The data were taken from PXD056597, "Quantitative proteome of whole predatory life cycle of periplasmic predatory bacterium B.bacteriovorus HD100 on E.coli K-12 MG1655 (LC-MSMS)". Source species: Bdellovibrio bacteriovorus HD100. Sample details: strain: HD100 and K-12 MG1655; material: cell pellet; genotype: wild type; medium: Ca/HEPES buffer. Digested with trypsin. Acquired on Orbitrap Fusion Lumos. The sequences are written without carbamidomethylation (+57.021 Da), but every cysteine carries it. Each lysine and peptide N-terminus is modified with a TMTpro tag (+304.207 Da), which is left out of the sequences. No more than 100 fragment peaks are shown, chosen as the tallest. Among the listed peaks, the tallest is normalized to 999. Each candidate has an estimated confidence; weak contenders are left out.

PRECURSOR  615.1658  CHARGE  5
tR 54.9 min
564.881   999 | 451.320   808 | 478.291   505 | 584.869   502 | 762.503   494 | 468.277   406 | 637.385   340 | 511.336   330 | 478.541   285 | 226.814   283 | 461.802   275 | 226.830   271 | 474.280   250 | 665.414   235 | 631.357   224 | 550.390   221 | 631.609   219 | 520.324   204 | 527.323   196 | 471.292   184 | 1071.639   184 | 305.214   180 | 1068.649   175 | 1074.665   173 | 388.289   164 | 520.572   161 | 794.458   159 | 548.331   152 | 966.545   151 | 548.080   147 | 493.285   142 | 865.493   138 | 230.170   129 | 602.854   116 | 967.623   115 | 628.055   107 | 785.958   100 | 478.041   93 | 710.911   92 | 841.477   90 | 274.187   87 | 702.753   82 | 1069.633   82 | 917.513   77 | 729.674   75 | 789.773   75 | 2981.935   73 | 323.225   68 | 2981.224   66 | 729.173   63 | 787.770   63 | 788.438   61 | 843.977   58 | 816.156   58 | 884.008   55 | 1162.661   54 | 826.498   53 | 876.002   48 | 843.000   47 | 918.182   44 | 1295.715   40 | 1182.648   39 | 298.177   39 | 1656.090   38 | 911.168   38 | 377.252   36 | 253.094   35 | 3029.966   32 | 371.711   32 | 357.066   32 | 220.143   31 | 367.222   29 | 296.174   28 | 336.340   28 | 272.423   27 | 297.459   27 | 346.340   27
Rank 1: KNAVFHDGKPVTAEDVK (prob. 99%)
Theoretical neutral mass: 3070.7921 Da
Error: +0.2 ppm
Intensity explained: 35%
Bonds covered: 13 of 16
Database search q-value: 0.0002
Source protein: ABC-type Dipeptide transport protein, periplasmic (dppA, Q6MQU9)
Location: 99-115
Residues whose order the peaks leave open: K1-A3, P10-V11
Explained peaks: y1 at 451.320 | y2 at 550.390 | y3 at 665.414 | y4 at 794.458 | y5 at 865.493 | y6 at 966.545 | y8 at 1162.661 | y10^2+ at 826.498 | y11^2+ at 884.008 | b3^2+ at 461.802 | b4^2+ at 511.336 | b5^2+ at 584.869 | b7^2+ at 710.911 | b7^3+ at 474.280 | b8^3+ at 493.285 | b9^3+ at 637.385 | b11^3+ at 702.753 | b15^3+ at 841.477 | PVT internal at 298.177 | whole tag at 305.214